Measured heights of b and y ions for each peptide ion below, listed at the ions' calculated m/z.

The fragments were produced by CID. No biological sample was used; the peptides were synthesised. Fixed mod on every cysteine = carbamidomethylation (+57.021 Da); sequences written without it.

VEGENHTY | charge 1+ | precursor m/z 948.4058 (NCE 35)
283.129(1.0%)(y2) 420.188(13.0%)(y3) 529.225(3.0%)(b5) 534.231(14.0%)(y4) 663.273(2.0%)(y5)
666.284(84.0%)(b6) 720.295(61.0%)(y6) 767.332(100.0%)(b7) 849.337(5.0%)(y7)

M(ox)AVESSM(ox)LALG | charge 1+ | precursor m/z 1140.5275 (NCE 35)
694.344(2.0%)(y7) 768.290(3.0%)(b7) 823.387(4.0%)(y8) 881.374(19.0%)(b8) 922.455(2.0%)(y9)
952.411(54.0%)(b9) 1065.495(100.0%)(b10)

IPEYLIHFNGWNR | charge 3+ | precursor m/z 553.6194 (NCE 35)
433.742(5.0%)(b7^2+) 465.720(5.0%)(y7^2+) 522.262(2.5%)(y8^2+) 532.263(2.5%)(y4) 578.804(5.0%)(y9^2+)
646.306(5.0%)(y5) 660.336(20.0%)(y10^2+) 724.857(50.0%)(y11^2+) 773.383(100.0%)(y12^2+) 793.374(5.0%)(y6)